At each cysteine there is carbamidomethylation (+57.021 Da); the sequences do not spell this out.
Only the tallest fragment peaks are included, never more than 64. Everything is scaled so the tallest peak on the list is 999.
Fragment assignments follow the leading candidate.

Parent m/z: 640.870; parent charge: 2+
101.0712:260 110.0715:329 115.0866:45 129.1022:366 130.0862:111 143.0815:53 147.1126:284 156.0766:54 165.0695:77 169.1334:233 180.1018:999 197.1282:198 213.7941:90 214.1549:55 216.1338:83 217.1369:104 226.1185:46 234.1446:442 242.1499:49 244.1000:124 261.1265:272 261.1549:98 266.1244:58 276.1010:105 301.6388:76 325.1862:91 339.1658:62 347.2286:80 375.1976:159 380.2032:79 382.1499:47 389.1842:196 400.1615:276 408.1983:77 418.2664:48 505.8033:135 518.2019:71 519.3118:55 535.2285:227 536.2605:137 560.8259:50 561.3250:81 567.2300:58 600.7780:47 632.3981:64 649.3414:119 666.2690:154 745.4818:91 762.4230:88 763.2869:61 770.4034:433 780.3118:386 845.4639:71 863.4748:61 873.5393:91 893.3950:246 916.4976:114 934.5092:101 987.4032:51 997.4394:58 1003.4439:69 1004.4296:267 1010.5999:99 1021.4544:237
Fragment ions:
147.1126	y1
234.1446	y2
347.2286	y3
418.2664	y4
519.3118	y5
632.3981	y6
745.4818	y7
873.5393	y8
1010.5999	y9
505.8033	y9 2+
143.0815	b2
408.1983	b4
536.2605	b5
649.3414	b6
762.4230	b7
863.4748	b8
934.5092	b9
129.1022	y1-H2O
130.0862	y1-NH3
216.1338	y2-H2O
560.8259	y10-H2O 2+
561.3250	y10-NH3 2+
845.4639	b8-H2O
916.4976	b9-H2O
115.0866	a2
380.2032	a4
101.0712	imm. Q
110.0715	imm. H
Assignment: AAQHQILTAISK
P(correct): 0.99
Mods: none
Molecular formula: C56H97N17O17
Calculated mass: 1279.7248 Da
Bonds covered: 10 of 11
Observed mass: 1279.725 Da
Likely co-fragmented peptide: LM[+15.9949]QLNMCNNK (2+, m/z 641.29): b2 261.1265, y2 261.1549, y3 375.1976, b3 389.1842, y4 535.2285, y5 666.2690, y6 780.3118, y7 893.3950, y8 1021.4544

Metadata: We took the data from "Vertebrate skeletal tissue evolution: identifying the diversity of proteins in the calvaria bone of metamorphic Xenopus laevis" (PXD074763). This one is from Xenopus laevis. The study characterises the protein composition of calvaria (frontoparietal) bone from metamorphic Xenopus laevis tadpoles, to compare variation between sister proteins produced by gene duplication. Bone matrix proteins were extracted sequentially with guanidine (E1) and then EDTA (E2) and analysed by shotgun proteomics. Sample conditions: material: calvaria bone (frontoparietal); time: stage NF60 (metamorphic tadpole). The protein sample was treated with trypsin for digestion. MS instrument: Q Exactive HF-X | fragmentation: HCD.